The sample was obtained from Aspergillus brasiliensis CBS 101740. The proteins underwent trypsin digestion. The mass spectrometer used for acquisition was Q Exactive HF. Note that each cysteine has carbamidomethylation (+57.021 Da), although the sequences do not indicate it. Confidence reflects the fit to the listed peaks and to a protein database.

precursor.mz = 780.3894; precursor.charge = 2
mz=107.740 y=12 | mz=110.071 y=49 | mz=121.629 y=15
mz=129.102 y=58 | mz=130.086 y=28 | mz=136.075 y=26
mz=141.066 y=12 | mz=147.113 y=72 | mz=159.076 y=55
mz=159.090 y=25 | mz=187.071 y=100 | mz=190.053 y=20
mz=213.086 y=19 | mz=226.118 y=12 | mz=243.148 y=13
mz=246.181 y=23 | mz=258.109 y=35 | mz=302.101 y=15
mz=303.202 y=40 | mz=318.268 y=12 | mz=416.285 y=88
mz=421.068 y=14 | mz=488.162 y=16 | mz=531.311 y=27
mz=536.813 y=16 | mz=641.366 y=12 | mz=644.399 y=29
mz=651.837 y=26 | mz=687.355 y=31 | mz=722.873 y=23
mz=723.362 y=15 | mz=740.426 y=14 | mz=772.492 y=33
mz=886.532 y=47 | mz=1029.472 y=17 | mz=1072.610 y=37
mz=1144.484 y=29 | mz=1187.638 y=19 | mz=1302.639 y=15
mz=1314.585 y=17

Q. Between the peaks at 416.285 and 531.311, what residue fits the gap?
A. Observed 115.026, residue mass 115.027, matched to aspartate (D).

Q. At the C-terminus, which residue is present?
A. Lysine (K).

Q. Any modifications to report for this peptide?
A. No, none.

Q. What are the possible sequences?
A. DAADDWNKLDLGVK 0.99

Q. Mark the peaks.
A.
y(1)-H2O 129.102
y(1)-NH3 130.086
y(1) 147.113
a(2) 159.076
imm(W) 159.090
b(2) 187.071
y(2) 246.181
b(3) 258.109
y(3) 303.202
y(4) 416.285
b(5) 488.162
y(5) 531.311
y(9)^2 536.813
y(6) 644.399
y(11)^2 651.837
y(12)^2 687.355
y(13)^2 722.873
y(7) 772.492
y(8) 886.532
b(9) 1029.472
y(9) 1072.610
b(10) 1144.484
y(10) 1187.638
b(12) 1314.585